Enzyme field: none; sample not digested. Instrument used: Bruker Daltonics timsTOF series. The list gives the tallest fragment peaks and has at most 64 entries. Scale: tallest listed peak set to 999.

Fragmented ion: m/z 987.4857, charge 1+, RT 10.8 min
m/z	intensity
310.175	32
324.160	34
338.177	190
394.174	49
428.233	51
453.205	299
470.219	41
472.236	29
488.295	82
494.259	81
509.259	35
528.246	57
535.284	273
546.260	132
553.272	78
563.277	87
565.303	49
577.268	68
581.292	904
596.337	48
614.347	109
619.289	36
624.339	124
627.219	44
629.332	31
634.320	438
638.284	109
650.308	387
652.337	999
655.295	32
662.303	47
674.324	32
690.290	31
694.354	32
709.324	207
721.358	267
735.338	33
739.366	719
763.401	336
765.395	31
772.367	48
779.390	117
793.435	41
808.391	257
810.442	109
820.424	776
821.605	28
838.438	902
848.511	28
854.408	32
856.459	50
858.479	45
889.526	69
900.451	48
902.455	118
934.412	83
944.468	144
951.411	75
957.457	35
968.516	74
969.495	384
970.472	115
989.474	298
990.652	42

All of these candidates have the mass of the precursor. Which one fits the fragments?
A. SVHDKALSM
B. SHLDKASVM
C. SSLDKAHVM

B
Totals of matched b and y ions: 3 for A, 10 for B and 3 for C.

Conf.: 99%
Peaks accounted for:
535.284: y5
650.308: y6 +D
763.401: y7 +L
900.451: y8 +H
338.177: b3 +SHL
453.205: b4 +D
581.292: b5 +K
652.337: b6 +A
739.366: b7 +S
838.438: b8 +V
563.277: b5-H2O
634.320: b6-H2O
721.358: b7-H2O
820.424: b8-H2O
310.175: a3
624.339: a6
810.442: a8
969.495: precursor-H2O
970.472: precursor-NH3